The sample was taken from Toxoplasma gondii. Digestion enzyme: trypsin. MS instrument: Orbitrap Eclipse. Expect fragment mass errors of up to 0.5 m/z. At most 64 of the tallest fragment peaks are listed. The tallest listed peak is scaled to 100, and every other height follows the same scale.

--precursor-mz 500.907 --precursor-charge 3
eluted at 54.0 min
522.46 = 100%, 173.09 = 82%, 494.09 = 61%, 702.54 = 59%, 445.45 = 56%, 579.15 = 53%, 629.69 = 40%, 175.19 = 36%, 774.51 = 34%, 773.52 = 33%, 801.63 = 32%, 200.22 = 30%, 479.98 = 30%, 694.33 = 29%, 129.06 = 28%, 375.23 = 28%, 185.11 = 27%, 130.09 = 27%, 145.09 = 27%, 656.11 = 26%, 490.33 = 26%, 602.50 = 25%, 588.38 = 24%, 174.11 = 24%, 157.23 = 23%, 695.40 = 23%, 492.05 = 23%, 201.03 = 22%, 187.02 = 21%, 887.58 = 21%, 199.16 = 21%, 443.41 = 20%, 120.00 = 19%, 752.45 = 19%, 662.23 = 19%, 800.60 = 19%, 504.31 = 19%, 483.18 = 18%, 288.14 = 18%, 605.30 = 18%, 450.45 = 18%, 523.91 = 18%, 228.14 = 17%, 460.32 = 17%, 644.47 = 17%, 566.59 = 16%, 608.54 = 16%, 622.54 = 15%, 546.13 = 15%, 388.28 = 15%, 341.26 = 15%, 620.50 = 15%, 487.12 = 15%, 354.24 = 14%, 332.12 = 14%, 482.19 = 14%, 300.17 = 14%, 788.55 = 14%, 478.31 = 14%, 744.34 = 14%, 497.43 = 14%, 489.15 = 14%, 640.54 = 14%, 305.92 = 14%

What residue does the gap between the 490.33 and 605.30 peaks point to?
Measured gap 114.97 versus residue mass 115.03: a match to aspartate (D).

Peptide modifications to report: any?
No modifications to list.

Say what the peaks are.
imm. F 120.00, b2 173.09, y1 175.19, y2 288.14, y3 or b8^2+ 375.23, y7^2+ 445.45, y4 490.33, y8^2+ 494.09, b10-18^2+ or b6-18 497.43, y9^2+ 522.46, y10^2+ 579.15, y5 605.30, y11^2+ 629.69, y6 752.45

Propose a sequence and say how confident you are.
DGATLGPHFDDSLR (prob. 99%)

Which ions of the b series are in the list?
b2.

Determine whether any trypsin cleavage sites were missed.
None.

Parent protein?
Uncharacterized protein (TGME49_225020, S8G5Q1), residues 333 to 346.